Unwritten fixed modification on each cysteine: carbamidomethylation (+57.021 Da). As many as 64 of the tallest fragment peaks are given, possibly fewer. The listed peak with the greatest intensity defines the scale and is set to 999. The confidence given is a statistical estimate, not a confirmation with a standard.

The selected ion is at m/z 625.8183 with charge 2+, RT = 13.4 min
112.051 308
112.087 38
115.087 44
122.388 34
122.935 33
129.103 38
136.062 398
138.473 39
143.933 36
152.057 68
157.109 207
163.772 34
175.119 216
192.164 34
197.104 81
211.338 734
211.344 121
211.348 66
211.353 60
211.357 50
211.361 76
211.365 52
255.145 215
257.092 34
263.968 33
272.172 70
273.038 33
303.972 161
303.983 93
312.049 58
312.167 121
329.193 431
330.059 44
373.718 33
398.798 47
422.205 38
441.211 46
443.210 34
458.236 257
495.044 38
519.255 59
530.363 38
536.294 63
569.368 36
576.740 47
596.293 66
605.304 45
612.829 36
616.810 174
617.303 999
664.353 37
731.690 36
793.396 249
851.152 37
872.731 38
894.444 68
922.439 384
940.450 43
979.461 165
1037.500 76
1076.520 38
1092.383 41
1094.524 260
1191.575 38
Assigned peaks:
y1	175.119
y2	272.172
y3	329.193
y4	458.236
y8++	422.205
y9	940.450
y10	1037.500
y10++	519.255
y11	1094.524
b5	536.294
b7	664.353
b8	793.396
b9	922.439
b10	979.461
b11	1076.520
y1-H2O	157.109
y2-NH3	255.145
y3-NH3	312.167
y4-NH3	441.211
b2-NH3	197.104
a9	894.444
precursor-H2O++	616.810
precursor-NH3++	617.303
imm(R-NH3)	112.087
Proposed peptide: RGPPQAGEEGPR
Match probability: 99%
Modified residues: none | Elemental formula: C51H83N19O18 | Monoisotopic mass: 1249.6163 Da | Explained intensity: 57% | Bond coverage: 10 of 11 | Organism: Mus musculus | Residues whose order the peaks leave open: A6-G7

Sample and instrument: The sample was taken from Mus musculus. Recorded for this sample: material: brain hemisphere dissociated cells; genotype: wild type (R6/2 littermate); treatment: UV cross-linked (254 nm); extract: oligo(dT) pull-down of RNA-bound peptides; method: Q Exactive HF, C18 nanoLC, DDA. The proteins had been digested by trypsin. Precursor fragmentation: HCD.